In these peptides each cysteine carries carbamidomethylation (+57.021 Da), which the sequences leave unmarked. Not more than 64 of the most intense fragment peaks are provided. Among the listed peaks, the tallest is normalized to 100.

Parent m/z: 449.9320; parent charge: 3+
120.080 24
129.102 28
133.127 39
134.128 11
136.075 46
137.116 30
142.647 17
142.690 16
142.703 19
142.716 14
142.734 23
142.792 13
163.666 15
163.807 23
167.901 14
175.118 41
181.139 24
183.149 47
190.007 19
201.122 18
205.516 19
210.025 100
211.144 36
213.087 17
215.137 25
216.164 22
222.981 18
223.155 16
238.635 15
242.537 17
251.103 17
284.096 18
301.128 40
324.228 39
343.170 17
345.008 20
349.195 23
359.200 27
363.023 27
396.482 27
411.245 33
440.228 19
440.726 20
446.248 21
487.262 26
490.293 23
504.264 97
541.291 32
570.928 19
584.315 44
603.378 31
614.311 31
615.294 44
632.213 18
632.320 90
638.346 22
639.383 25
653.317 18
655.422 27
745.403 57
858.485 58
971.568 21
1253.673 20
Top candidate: M(ox)K(+4)PILLQGHER(+6) - 95%
Chemical formula: C52[13C]6H96[2H]4N18O16S; Monoisotopic mass: 1346.7738 Da; Source protein: Eukaryotic translation initiation factor 3 subunit I (EIF3I, Q13347); Measured neutral mass: 1346.774 Da; Order not shown by the fragments: M1-P3, G8-E10
Identified fragments: 181.139: y1, 216.164: b2-CH4SO, 324.228: int PIL, 359.200: b3-H2O, 490.293: b4, 504.264: y4, 603.378: b5, 614.311: y5-H2O, 615.294: y5-NH3, 632.320: y5, 745.403: y6, 858.485: y7, 971.568: y8

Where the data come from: Organism of origin: Homo sapiens. The study captures proteins bound to CGG repeat RNA inside cells to find regulators of repeat-associated non-AUG (RAN) translation in FXTAS. HEK293T cells were SILAC-labelled, with light cells expressing a PP7-tagged AUG-nLuc control RNA, medium cells a CGG100 repeat RNA and heavy cells a GGGGCC70 repeat RNA. Tagged RNAs were pulled down via FLAG-tagged PP7 coat protein under basal conditions or after thapsigargin-induced stress, in two independent experiments. Sample details: strain: HEK293T; material: cells; extract: FLAG pull-down of PP7-tagged RNA. Digestion protease: trypsin. Setup: Orbitrap Fusion, HCD.